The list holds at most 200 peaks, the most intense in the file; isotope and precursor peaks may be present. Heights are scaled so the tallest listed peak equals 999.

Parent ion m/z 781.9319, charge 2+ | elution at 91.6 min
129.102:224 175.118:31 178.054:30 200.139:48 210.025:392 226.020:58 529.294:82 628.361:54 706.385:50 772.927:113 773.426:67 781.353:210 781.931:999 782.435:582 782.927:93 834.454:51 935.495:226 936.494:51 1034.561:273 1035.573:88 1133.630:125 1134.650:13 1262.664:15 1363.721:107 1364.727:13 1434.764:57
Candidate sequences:
#1 KATEVVTQTVTVMR	99%
Modifications: none; Elemental formula: C66H119N19O22S; Calculated mass: 1561.8498 Da; Mass error: -0.3 ppm; Matched intensity: 75%; Cleavages seen: 9 of 13; Source protein: Methyl-accepting chemotaxis transducer/sensory box protein (PP_0779, Q88PR9); Precursor neutral mass: 1561.849 Da; Order not fixed by the main ion series: T9-M13
Peak labels: y1 (175.118) | b2 (200.139) | b5 (529.294) | b6 (628.361) | y6 (706.385) | prec-H2O(2+) (772.927) | prec-H2O(2+)+i (773.426) | prec(2+) (781.931) | prec(2+)+i (782.435) | y7 (834.454) | y8 (935.495) | y8+i (936.494) | y9 (1034.561) | y9+i (1035.573) | y10 (1133.630) | y11 (1262.664) | y12 (1363.721) | y12+i (1364.727) | y13 (1434.764)

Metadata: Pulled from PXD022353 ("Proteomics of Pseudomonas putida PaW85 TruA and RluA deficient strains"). The sample under study is from Pseudomonas putida KT2440. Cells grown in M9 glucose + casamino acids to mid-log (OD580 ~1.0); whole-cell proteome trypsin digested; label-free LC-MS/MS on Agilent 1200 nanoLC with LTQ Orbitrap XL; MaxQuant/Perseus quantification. Recorded for this sample: strain: PaW85 (KT2440 isogenic); material: whole cells; genotype: wild type; medium: M9 glucose + casamino acids; time: mid-log phase. The proteins were cleaved with trypsin. Instrument of acquisition: LTQ Orbitrap XL.